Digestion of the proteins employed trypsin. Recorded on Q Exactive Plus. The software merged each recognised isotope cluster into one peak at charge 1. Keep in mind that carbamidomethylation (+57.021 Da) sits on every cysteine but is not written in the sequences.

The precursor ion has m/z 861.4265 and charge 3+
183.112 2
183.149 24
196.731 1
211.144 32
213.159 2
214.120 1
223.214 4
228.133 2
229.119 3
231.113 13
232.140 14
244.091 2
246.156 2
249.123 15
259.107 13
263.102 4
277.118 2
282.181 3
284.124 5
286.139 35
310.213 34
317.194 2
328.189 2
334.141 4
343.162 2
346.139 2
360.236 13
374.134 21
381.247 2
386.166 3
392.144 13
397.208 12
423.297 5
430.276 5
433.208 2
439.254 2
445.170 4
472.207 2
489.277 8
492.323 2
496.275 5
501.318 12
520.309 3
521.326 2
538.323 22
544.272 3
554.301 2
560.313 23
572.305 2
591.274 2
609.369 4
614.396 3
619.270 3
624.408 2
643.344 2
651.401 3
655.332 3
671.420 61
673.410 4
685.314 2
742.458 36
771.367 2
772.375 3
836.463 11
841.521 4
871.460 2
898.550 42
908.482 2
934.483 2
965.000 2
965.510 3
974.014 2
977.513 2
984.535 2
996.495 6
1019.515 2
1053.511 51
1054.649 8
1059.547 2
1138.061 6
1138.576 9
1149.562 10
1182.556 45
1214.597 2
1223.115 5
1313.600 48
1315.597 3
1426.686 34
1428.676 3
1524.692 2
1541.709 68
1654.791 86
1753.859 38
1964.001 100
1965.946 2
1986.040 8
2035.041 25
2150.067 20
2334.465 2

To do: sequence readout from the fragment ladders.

Charge 3+ and m/z 861.4265 put the neutral mass of the precursor at 2581.258 Da.

y series from the C-terminal end, starting value H2O + H+ (19.018):
y2 232.140: +213.122 = perhaps G + R, or N + V (order unknown)
y3 360.236: +128.096 = K
y4 489.277: +129.041 = E
y5 560.313: +71.036 = A
y7 836.463: +276.150 = perhaps L/I + Y (order unknown)
y8 996.495: +160.032 = C(+57.02)
y9 1053.511: +57.016 = G
y10 1182.556: +129.045 = E
y11 1313.600: +131.044 = M
y12 1426.686: +113.086 = L/I
y13 1541.709: +115.023 = D
y14 1654.791: +113.082 = L/I
y15 1753.859: +99.068 = V
y17 1964.001: +210.142 = perhaps L/I + P (order unknown)
y18 2035.041: +71.040 = A
y19 2150.067: +115.026 = D
From the final y ion to the full peptide (MH+): 432.20 = a gap that this step does not resolve

From a start of one proton (1.007), the b ions read from the N-terminal end:
b 286.139: +285.132 = perhaps E + R, or V + W (order unknown)
b 433.208: +147.069 = F
b 619.270: +186.062 = perhaps W, or A + D, or E + G (order unknown)

Sequence with mass gaps: <285.132>FDA<210.142>VLDLMEGC<276.150>AEK<213.122>. Any L could be I.

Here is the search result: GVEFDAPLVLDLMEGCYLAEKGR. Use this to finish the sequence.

The gap of 285.132 is GVE, calculated 285.132.
The gap of 210.142 is PL, calculated 210.137.
The gap of 276.150 is YL, calculated 276.147.
The gap of 213.122 is GR, calculated 213.123.
The peptide's calculated mass is 2581.256 Da.

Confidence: 0.99
Peaks accounted for: internal-PL-28 (183.149), internal-PL (211.144), internal-LV (213.159), internal-VE (229.119), y(2) (232.140), internal-EF-28 (249.123), internal-EF-18 (259.107), internal-FD (263.102), internal-EF (277.118), internal-APL (282.181), internal-DAP (284.124), b(3) (286.139), internal-PLV (310.213), internal-VLD (328.189), internal-FDA (334.141), y(3) (360.236), internal-EFD-18 (374.134), internal-APLV (381.247), internal-EFD (392.144), internal-DAPL (397.208), internal-PLVL (423.297), b(4) (433.208), y(4) (489.277), internal-PLVLD (538.323), y(5) (560.313), a(6) (591.274), b(6) (619.270), y(13)^2 (771.367), y(7) (836.463), y(8) (996.495), y(9) (1053.511), b(11)-18 (1138.576), y(10) (1182.556), y(11) (1313.600), y(12) (1426.686), y(13)-17 (1524.692), y(13) (1541.709), y(14) (1654.791), y(15) (1753.859), y(17) (1964.001), y(18) (2035.041), y(19) (2150.067)